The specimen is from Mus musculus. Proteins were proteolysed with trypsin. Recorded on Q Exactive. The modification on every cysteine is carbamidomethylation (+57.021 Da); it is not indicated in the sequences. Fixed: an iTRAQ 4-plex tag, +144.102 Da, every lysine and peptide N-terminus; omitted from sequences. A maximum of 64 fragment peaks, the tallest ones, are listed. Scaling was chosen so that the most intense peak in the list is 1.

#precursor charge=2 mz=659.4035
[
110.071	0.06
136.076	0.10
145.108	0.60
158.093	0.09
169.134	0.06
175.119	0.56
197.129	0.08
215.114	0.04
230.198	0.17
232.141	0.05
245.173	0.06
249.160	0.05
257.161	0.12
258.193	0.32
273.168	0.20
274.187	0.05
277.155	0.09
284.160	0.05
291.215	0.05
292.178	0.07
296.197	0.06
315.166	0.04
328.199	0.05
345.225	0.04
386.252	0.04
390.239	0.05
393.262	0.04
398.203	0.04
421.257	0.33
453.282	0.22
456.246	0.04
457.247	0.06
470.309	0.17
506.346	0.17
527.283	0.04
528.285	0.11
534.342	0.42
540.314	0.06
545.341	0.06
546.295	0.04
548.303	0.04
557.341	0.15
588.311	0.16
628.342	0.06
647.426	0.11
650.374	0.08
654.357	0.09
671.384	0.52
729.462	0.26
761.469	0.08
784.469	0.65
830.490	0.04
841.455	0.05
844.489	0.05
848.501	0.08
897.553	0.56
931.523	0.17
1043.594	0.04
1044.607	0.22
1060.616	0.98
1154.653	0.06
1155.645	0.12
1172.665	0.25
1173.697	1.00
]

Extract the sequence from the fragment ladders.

Precursor (2+) at m/z 659.4035: neutral mass 1316.792 Da.

y series, C-terminal residue first, counted from water plus a proton (19.018):
y1 175.119: +156.101 = R
y2 274.187: +99.068 = V
y4 470.309: +196.122 = possibly P + V (order not shown)
y5 557.341: +87.032 = S
y6 671.384: +114.043 = N
y7 784.469: +113.085 = L/I
y8 897.553: +113.084 = L/I
y9 1060.616: +163.063 = Y
Remaining mass between the last y ion and MH+: 257.18 = L/I with the terminal +144.10

b ladder, read from the N-terminal end, beginning with a proton (1.007):
b1 258.193: +257.186 = L/I with the terminal +144.10
b2 421.257: +163.064 = Y
b3 534.342: +113.085 = L/I
b4 647.426: +113.084 = L/I
b5 761.469: +114.043 = N
b6 848.501: +87.032 = S

Sequence with mass gaps: LYLLNS[196.122 Da]VR. L is written for L/I.

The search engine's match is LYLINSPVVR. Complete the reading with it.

The gap of 196.122 is PV, calculated 196.121.
The peptide's calculated mass is 1316.794 Da.

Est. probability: 0.99
Identified fragments:
175.119: y1
274.187: y2
470.309: y4
557.341: y5
671.384: y6
784.469: y7
897.553: y8
1060.616: y9
258.193: b1
421.257: b2
534.342: b3
647.426: b4
761.469: b5
848.501: b6
158.093: y1-NH3
257.161: y2-NH3
453.282: y4-NH3
540.314: y5-NH3
654.357: y6-NH3
1043.594: y9-NH3
830.490: b6-H2O
230.198: a1
393.262: a2
506.346: a3
169.134: int(PV-CO)
197.129: int(PV)
249.160: int(YL-CO)
277.155: int(YL)
284.160: int(SPV)
296.197: int(PVV)
315.166: int(INS)
390.239: int(YLI)
398.203: int(NSPV)
136.076: immonium Y
145.108: whole tag